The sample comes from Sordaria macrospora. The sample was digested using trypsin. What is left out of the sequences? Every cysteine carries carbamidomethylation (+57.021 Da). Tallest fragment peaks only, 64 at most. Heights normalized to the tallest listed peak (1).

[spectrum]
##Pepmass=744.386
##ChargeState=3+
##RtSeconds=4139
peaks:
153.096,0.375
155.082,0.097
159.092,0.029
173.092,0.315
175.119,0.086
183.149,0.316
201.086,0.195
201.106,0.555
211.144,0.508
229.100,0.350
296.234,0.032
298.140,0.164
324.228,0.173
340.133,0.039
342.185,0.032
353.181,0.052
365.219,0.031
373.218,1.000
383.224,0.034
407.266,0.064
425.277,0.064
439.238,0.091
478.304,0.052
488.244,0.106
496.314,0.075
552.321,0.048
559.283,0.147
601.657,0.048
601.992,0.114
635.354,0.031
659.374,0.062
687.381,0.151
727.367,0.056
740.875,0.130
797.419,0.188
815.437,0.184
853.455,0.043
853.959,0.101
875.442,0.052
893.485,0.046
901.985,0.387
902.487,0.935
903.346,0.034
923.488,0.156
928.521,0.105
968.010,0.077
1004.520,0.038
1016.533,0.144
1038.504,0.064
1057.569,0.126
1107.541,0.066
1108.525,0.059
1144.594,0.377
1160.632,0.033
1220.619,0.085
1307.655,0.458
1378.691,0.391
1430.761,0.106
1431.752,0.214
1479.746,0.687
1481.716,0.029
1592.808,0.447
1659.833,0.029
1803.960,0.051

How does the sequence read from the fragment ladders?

The precursor sits at m/z 744.386 with charge 3+, so the neutral mass is 2230.136 Da.

y series from the C-terminal end, starting value H2O + H+ (19.018):
y1 175.119: +156.101 = R
y3 373.218: +198.099 = a mass that would fit P + T
y4 488.244: +115.026 = D
y5 559.283: +71.039 = A
y6 687.381: +128.098 = K
y7 815.437: +128.056 = Q
y8 928.521: +113.084 = L/I
y9 1057.569: +129.048 = E
y10 1144.594: +87.025 = S
y11 1307.655: +163.061 = Y
y12 1378.691: +71.036 = A
y13 1479.746: +101.055 = T
Last y -> MH+ (whole peptide): 751.40 = a gap of unknown composition

b ladder from the N-terminus, baseline proton = 1.007:
b2 201.086: +200.079 = a mass that would fit A + E
b3 298.140: +97.054 = P
b? 853.455: +555.315 = a gap of unknown composition

Across the two ladders, b 298.140 to the complement of y 1479.746: 454.26 = a gap of unknown composition

These steps get as far as [200.079 Da]P[454.26 Da]TAYSELQKAD[198.099 Da]R, leaving the gaps open. Any L could be I.

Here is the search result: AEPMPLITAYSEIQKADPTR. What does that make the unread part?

- AE: calculated 200.080, observed 200.079
- MPLI: calculated 454.261, observed 454.26
- PT: calculated 198.100, observed 198.099
Peptide mass: 2230.130 Da (calculated).

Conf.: firm
Assignments:
y1 175.12
y3 373.22
y4 488.24
y5 559.28
y6 687.38
y7 815.44
y8 928.52
y9 1057.57
y10 1144.59
y11 1307.66
y12 1378.69
y13 1479.75
y14 1592.81
y16++ 901.99
b2 201.09
b3 298.14
b8 853.46
y7-H2O 797.42
a2 173.09
internal PL-CO 183.15
internal PM-CO 201.11
internal PL 211.14
internal PM 229.10
internal PLI 324.23
internal MPL 342.19
internal PLIT 425.28
internal PMPL 439.24
internal PLITA 496.31
internal PMPLI 552.32
internal PLITAY 659.37